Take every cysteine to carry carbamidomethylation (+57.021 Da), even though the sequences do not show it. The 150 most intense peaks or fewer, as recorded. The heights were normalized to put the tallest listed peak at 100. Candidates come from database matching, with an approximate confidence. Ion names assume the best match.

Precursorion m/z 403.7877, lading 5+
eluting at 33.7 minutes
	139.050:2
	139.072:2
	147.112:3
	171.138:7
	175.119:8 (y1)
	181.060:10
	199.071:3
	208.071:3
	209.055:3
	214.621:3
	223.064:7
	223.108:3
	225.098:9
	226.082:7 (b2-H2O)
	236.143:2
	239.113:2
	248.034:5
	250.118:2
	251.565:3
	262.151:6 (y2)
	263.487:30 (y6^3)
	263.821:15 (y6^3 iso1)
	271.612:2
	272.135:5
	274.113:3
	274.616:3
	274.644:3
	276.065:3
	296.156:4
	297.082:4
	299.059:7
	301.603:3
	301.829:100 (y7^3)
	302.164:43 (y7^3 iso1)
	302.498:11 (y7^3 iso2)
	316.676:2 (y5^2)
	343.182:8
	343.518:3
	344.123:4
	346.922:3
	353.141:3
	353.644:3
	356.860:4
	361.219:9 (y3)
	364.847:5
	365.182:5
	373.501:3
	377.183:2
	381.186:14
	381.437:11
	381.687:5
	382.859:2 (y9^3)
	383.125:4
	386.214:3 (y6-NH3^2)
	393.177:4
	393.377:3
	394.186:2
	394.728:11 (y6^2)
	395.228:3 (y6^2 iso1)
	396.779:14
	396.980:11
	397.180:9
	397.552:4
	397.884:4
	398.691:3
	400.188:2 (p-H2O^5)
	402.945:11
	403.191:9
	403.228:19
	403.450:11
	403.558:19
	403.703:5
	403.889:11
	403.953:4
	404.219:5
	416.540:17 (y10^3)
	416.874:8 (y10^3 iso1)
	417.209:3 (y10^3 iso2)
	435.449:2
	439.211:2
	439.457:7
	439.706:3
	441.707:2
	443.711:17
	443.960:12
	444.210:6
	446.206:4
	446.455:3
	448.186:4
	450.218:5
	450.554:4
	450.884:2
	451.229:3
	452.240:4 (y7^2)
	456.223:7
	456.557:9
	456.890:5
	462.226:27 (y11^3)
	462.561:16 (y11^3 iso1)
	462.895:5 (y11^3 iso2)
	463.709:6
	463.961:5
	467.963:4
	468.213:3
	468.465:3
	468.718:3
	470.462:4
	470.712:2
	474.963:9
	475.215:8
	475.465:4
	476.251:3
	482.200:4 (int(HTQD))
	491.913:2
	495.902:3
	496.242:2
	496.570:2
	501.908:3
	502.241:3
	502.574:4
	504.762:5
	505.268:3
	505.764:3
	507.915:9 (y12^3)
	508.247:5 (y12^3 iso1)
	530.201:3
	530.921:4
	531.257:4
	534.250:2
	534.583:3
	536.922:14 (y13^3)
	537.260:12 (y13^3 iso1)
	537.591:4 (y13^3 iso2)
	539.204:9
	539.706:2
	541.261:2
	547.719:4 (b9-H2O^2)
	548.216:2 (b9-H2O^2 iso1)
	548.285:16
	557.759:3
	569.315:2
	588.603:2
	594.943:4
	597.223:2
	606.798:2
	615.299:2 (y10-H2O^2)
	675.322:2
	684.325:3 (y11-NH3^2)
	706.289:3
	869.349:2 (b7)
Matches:
#1 ENYSHHTQDDRRDVSR, probability 99%
Mods: none
Elemental formula: C80H123N31O31
Share of listed intensity explained: 40%
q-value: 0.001
Stretches of unproven order: E1-Y3, Q8-D9, R12-D13

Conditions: Organisms in this study: Homo sapiens and Mus musculus. Digestion protease: trypsin. What were the spectra measured on? Q Exactive.